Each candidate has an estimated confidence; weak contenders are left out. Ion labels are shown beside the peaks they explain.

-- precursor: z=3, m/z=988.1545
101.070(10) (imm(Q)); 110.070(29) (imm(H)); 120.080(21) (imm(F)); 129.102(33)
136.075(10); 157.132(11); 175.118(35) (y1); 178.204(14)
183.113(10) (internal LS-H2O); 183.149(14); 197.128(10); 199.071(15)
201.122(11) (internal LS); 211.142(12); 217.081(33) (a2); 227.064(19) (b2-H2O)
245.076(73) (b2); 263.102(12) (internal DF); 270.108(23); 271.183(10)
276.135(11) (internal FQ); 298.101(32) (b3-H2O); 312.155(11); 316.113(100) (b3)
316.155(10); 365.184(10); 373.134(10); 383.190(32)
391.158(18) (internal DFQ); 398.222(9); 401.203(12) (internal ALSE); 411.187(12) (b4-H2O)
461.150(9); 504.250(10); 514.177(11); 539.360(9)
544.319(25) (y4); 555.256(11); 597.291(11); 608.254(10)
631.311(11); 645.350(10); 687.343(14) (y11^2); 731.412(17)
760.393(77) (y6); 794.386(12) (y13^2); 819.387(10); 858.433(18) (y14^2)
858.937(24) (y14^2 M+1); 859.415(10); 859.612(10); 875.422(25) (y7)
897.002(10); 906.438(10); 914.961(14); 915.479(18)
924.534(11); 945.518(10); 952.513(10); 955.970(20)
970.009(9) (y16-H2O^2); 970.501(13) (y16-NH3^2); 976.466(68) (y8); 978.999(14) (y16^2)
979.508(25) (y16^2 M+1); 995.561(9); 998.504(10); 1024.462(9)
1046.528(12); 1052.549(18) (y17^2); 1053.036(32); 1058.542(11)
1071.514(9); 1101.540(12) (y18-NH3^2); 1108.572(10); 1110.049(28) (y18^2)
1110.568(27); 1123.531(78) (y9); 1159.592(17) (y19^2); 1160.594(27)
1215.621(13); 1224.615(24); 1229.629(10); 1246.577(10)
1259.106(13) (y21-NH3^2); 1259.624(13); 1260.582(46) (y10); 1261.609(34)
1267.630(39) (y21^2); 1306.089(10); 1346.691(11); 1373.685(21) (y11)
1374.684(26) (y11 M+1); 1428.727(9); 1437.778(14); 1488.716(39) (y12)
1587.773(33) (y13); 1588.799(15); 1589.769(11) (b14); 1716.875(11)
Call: EDALSEVDFQLKVDLHFTDSEQQLR 99%
Modified residues: none | Molecular formula: C129H200N34O46 | Monoisotopic mass: 2961.4356 Da | Matched intensity: 59% | Cleavages seen: 18 of 24

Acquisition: Frag. method: HCD. Source: synthetic peptides.